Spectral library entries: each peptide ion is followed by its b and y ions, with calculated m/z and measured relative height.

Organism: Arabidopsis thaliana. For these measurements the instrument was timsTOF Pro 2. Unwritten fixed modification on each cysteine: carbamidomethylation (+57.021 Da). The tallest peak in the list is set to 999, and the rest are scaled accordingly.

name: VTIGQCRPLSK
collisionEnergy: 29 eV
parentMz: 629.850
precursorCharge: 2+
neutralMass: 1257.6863
peak_list:
  444.282: 738  # y(4)
  760.413: 485  # y(6)
  888.472: 641  # y(7)
  945.493: 999  # y(8)
  1025.556: 589  # b(9)
  1058.578: 686  # y(9)
  1112.588: 216  # b(10)

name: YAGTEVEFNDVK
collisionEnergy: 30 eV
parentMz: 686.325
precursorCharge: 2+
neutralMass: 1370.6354
peak_list:
  235.108: 695  # b(2)
  292.129: 895  # b(3)
  361.208: 919  # y(3)
  475.251: 639  # y(4)
  622.320: 711  # y(5)
  751.362: 999  # y(6)
  850.430: 471  # y(7)
  979.473: 591  # y(8)
  1080.521: 368  # y(9)
  1126.469: 416  # b(10)
  1137.542: 543  # y(10)

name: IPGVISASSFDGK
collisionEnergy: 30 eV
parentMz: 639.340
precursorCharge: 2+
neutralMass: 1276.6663
peak_list:
  268.166: 614  # b(3)
  480.318: 802  # b(5)
  553.262: 464  # y(5)
  711.331: 551  # y(7)
  798.363: 999  # y(8)
  911.447: 307  # y(9)
  1010.515: 362  # y(10)
  1067.537: 197  # y(11)

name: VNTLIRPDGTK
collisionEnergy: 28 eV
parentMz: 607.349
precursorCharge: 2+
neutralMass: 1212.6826
peak_list:
  428.250: 999  # b(4)
  517.262: 598  # y(5)
  673.363: 696  # y(6)
  697.436: 598  # b(6)
  786.447: 189  # y(7)
  899.531: 825  # y(8)
  909.515: 68  # b(8)
  1000.579: 477  # y(9)
  1114.621: 855  # y(10)

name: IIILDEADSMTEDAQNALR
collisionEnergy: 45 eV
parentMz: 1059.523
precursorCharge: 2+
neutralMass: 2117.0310
peak_list:
  227.175: 679  # b(2)
  340.259: 881  # b(3)
  453.344: 666  # b(4)
  473.283: 999  # y(4)
  672.379: 764  # y(6)
  697.413: 536  # b(6)
  787.406: 294  # y(7)
  916.448: 568  # y(8)
  970.509: 581  # b(9)
  1017.496: 901  # y(9)
  1148.536: 431  # y(10)
  1235.568: 477  # y(11)
  1350.595: 934  # y(12)
  1421.633: 333  # y(13)
  1446.667: 679  # b(13)

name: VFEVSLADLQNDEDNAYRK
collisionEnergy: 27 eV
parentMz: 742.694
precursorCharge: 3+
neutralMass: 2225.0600
peak_list:
  247.144: 999  # b(2)
  376.187: 377  # b(3)
  475.255: 845  # b(4)
  675.371: 554  # b(6)
  683.323: 742  # y(11)++
  740.837: 708  # y(12)++
  776.355: 428  # y(13)++
  876.413: 634  # y(15)++
  895.427: 674  # y(7)
  925.948: 394  # y(16)++
  990.469: 502  # y(17)++
  1124.497: 200  # y(9)